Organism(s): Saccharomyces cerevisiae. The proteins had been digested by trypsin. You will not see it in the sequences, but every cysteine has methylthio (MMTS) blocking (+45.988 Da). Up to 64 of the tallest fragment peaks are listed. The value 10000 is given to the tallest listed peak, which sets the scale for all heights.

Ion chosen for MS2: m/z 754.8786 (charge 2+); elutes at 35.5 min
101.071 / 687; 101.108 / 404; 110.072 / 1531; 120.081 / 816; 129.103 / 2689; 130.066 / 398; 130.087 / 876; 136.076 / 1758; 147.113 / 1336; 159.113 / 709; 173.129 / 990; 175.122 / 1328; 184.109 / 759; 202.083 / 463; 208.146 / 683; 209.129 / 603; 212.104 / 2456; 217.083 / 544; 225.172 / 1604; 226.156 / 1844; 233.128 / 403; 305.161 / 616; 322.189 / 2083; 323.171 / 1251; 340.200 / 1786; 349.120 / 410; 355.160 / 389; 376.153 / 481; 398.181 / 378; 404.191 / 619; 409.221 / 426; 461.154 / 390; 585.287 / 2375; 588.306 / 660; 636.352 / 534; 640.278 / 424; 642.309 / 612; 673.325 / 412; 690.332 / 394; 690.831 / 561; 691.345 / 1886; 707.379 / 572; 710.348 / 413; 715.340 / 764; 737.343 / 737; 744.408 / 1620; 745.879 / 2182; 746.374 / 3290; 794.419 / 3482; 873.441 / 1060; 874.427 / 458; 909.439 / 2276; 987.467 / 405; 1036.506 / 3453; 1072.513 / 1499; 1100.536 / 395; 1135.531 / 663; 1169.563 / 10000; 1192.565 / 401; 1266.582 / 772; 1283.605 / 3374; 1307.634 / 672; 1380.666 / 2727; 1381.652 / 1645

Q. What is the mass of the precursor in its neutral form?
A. Take the m/z, subtract 1.00728, multiply what remains by 2, and you get 1507.743 Da.

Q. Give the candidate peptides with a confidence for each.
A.
  KPNPYDSANIFSR: firm

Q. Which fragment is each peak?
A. 101.108 = a1 | 120.081 = Imm-F | 136.076 = Imm-Y | 175.122 = y1 | 184.109 = int. PN-CO | 208.146 = b2-H2O | 209.129 = b2-NH3 | 212.104 = int. PN | 226.156 = b2 | 322.189 = b3-H2O | 323.171 = b3-NH3 | 340.200 = b3 | 376.153 = int. PYD | 409.221 = y3 | 585.287 = y10²⁺ | 636.352 = y5 | 642.309 = y11²⁺ | 690.831 = y12²⁺ | 707.379 = y6 | 715.340 = b6 | 745.879 = prec-H2O²⁺ | 746.374 = prec-NH3²⁺ | 794.419 = y7 | 909.439 = y8 | 987.467 = b9 | 1072.513 = y9 | 1100.536 = b10 | 1169.563 = y10 | 1266.582 = y11-NH3 | 1283.605 = y11 | 1380.666 = y12

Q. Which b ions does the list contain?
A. b2, b3, b6, b9 and b10.

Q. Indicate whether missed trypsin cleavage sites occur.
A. None were missed.